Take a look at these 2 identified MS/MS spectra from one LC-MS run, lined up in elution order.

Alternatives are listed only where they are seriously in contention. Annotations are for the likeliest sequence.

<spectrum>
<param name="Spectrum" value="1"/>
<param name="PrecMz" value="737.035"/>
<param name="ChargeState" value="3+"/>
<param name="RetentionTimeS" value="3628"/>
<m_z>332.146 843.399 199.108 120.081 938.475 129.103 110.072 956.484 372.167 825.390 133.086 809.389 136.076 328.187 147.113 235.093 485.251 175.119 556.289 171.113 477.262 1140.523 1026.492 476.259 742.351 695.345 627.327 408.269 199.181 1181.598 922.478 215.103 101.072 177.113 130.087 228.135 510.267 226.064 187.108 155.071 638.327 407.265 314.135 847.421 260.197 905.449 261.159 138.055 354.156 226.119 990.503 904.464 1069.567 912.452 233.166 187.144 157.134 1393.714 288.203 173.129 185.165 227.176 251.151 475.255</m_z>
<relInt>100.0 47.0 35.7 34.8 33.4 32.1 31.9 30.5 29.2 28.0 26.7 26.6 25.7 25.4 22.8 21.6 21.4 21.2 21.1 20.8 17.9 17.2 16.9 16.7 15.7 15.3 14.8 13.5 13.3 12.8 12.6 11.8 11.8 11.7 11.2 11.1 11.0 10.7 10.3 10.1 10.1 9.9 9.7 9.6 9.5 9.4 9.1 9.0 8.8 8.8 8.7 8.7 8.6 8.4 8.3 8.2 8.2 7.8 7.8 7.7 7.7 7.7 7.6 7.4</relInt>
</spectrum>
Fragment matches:
235.093,y(2)
332.146,y(3)
912.452,y(9)
1026.492,y(11)
1140.523,y(12)
372.167,b(3)
485.251,b(4)
556.289,b(5)
627.327,b(6)
742.351,b(7)
843.399,b(8)
956.484,b(9)
1069.567,b(10)
847.421,b(17)^2
314.135,y(3)-18
354.156,b(3)-18
825.390,b(8)-18
938.475,b(9)-18
171.113,int(PT-28)
199.108,int(PT)
199.181,int(II-28)
227.176,int(II)
228.135,int(IN)
251.151,int(HL)
110.072,Imm-H
120.081,Imm-F
Likeliest peptide: FSHLAADTIINGGATSHLAPTD
Est. probability: 0.99
Matched intensity: 55%; Residues the ladder does not order: F1-H3, A14-H17, L18-A19, T21-D22

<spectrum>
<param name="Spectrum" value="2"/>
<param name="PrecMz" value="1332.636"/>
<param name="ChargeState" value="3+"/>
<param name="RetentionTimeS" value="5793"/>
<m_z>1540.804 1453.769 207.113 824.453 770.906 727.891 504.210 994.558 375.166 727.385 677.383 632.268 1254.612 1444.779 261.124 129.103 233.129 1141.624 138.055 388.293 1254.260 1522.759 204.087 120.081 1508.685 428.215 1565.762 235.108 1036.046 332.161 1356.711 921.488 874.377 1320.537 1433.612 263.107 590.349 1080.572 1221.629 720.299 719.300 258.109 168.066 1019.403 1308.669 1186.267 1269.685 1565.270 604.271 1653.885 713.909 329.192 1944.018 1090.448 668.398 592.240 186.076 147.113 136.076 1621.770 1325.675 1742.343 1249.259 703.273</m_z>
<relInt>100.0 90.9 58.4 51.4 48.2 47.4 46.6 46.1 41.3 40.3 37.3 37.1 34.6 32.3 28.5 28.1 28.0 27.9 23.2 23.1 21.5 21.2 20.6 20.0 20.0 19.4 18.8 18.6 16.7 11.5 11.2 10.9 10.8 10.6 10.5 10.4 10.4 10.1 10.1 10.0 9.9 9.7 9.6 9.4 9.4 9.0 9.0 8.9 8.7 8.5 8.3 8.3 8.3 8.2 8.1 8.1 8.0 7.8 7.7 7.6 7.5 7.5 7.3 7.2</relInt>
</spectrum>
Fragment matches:
147.113,y(1)
388.293,y(3)
590.349,y(5)
677.383,y(6)
824.453,y(7)
994.558,y(9)
1141.624,y(10)
1269.685,y(12)
1356.711,y(13)
1453.769,y(14)
727.385,y(14)^2
1540.804,y(15)
770.906,y(15)^2
1653.885,y(16)
921.488,y(18)^2
1565.270,y(32)^2
1254.260,y(37)^3
235.108,b(2)
332.161,b(3)
129.103,y(1)-18
592.240,b(5)-17
720.299,b(6)-18
207.113,a(2)
233.129,int(PY-28)
258.109,int(EQ)
261.124,int(PY)
375.166,int(PYN)
428.215,int(ELGQ)
504.210,int(PYNE)
632.268,int(PYNEQ)
719.300,int(PYNEQS)
120.081,Imm-F
136.076,Imm-Y
727.891,y(14)^2 isotope
1565.762,y(32)^2 isotope
Likeliest peptide: SFPYNEQSGGGEATELGQEATSTISPSGAFGLFSSDLKK with an M+1 precursor
Est. probability: 0.85
Matched intensity: 73%; Residues the ladder does not order: S1-F2, Y4-Q7, S8-T21, S22-T23, G28-A29, G31-L32, S35-D36, L37-K38

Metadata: Source organism: Homo sapiens. Precursor fragmentation: HCD.